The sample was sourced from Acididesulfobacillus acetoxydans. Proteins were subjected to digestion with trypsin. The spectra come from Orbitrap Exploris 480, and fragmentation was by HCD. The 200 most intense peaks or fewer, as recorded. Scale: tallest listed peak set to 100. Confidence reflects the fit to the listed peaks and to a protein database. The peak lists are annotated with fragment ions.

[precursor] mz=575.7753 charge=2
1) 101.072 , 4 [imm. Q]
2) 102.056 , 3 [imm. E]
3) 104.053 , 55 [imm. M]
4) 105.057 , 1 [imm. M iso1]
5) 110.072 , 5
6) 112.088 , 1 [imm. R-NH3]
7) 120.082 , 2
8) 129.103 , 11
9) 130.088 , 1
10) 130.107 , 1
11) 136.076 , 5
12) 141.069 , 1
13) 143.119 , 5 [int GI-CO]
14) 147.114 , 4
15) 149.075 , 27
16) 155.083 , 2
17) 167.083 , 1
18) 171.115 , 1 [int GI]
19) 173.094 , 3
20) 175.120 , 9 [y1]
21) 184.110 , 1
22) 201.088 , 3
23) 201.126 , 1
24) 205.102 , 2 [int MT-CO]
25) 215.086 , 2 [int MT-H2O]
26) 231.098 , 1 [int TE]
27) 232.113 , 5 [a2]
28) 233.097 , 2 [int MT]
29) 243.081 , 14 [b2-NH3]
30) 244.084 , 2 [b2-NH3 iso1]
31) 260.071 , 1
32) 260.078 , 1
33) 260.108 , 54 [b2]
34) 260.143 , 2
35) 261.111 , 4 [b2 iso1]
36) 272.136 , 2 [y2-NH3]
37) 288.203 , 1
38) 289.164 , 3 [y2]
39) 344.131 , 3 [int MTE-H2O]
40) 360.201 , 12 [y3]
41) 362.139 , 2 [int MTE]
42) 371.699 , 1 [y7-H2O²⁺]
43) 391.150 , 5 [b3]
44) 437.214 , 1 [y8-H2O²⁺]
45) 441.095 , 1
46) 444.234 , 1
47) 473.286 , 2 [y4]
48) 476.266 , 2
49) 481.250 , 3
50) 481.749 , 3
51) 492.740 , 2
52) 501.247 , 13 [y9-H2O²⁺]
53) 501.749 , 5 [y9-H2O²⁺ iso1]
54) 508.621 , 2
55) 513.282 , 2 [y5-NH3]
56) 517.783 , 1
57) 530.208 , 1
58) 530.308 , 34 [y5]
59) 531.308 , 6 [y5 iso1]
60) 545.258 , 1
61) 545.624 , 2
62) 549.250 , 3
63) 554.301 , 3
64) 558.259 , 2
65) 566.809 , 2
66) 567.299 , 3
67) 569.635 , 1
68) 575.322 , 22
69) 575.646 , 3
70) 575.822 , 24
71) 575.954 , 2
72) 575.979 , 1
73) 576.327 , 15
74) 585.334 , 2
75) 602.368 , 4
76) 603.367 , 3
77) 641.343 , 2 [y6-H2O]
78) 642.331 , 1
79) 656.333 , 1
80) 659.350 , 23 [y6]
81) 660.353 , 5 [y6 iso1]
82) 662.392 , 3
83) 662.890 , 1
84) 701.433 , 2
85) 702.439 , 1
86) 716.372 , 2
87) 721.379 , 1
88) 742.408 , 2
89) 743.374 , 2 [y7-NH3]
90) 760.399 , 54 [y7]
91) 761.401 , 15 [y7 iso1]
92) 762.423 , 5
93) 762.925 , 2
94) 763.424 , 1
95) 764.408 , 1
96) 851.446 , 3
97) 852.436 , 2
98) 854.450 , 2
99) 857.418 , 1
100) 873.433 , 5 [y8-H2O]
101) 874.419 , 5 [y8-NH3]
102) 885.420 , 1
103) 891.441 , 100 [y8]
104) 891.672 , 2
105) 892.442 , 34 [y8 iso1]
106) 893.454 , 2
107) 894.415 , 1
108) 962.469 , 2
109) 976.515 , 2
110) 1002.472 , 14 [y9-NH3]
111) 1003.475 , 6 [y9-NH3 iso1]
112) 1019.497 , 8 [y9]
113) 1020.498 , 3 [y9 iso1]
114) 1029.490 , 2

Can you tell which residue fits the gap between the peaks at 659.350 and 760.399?
Taking the difference yields 101.049, in agreement with threonine (T), residue mass 101.048.

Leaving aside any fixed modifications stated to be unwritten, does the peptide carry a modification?
The answer is no.

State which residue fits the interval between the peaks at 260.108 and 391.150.
Gap: 131.042 | Match: methionine (M) | Residue mass: 131.040

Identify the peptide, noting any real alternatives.
MQMTEGIANR
Conf.: 99%